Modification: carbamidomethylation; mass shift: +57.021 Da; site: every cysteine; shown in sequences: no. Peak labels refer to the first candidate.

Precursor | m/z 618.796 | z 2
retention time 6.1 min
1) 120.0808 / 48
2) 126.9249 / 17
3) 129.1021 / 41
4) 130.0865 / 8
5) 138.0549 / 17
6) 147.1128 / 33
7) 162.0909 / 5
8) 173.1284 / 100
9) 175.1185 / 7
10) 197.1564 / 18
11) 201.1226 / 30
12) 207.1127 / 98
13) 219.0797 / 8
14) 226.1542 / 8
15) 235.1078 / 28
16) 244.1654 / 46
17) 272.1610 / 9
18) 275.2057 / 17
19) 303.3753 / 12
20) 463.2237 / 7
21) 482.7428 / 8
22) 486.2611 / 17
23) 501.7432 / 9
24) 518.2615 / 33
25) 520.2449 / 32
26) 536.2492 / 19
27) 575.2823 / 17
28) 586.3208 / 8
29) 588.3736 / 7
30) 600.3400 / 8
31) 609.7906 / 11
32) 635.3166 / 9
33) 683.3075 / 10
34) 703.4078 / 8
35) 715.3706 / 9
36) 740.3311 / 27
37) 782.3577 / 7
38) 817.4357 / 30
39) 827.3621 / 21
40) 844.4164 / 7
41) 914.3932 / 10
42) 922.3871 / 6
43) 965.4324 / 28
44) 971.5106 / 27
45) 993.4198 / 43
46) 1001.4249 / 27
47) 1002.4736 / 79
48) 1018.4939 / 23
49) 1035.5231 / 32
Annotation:
y1+ +K 147.1128
y2+ +P 244.1654
y5+ +REA 600.3400
y6+ +D 715.3706
y7+ +E 844.4164
y9+ +GT 1002.4736
y9++ 501.7432
y10++ +F 575.2823
b2+ +SF 235.1078
b8+ 922.3871
b9+ +A 993.4198
y1-H2O+ 129.1021
y1-NH3+ 130.0865
y2-H2O+ 226.1542
a2+ 207.1127
a9+ 965.4324
precursor-H2O++ 609.7906
Imm-F 120.0808
Assignment: SFGTEDREAPK, 99%
Modified residues: none
Theoretical neutral mass: 1235.5782 Da
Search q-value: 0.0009
Protein's organism: Stylophora pistillata
Observed mass: 1235.577 Da
Residues the ladder does not order: G3-T4, R7-E8

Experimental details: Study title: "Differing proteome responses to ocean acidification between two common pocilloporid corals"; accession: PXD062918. Sampled organism(s): Stylophora pistillata. Sample details: material: whole body tissue; treatment: seawater pCO2 ~940 ppm; time: 62 days; medium: seawater at 28 C; method: Q Exactive HF, label-free. The peptides come from proteins digested with trypsin. Fragmentation: HCD.